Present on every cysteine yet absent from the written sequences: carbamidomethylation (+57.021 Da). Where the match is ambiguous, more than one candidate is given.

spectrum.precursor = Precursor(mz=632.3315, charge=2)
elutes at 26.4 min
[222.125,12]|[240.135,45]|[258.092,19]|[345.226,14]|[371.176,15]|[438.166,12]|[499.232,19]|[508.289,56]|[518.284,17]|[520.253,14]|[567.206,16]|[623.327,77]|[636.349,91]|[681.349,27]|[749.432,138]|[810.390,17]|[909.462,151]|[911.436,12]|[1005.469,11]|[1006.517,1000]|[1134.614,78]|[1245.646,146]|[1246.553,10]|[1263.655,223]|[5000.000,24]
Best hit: EKPCLQYGLR
Posterior probability: 0.99
Mods: only the fixed ones
Chemical formula: C55H90N16O16S
Matched intensity: 86%
Backbone bonds with an ion: 7 of 9
Order not fixed by the main ion series: G8-R10
Assignments:
m/z 345.226: y3+
m/z 508.289: y4+
m/z 636.349: y5+
m/z 749.432: y6+
m/z 909.462: y7+
m/z 1006.517: y8+
m/z 1134.614: y9+
m/z 240.135: b2-H2O+
m/z 623.327: p-H2O++
m/z 1263.655: p+
m/z 258.092: int. PC
m/z 371.176: int. PCL
m/z 499.232: int. PCLQ

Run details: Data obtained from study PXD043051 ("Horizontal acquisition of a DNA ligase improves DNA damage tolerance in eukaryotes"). The specimen is from Adineta vaga. The sample: material: whole animal soluble protein extract. Protease: trypsin. MS instrument: timsTOF Pro.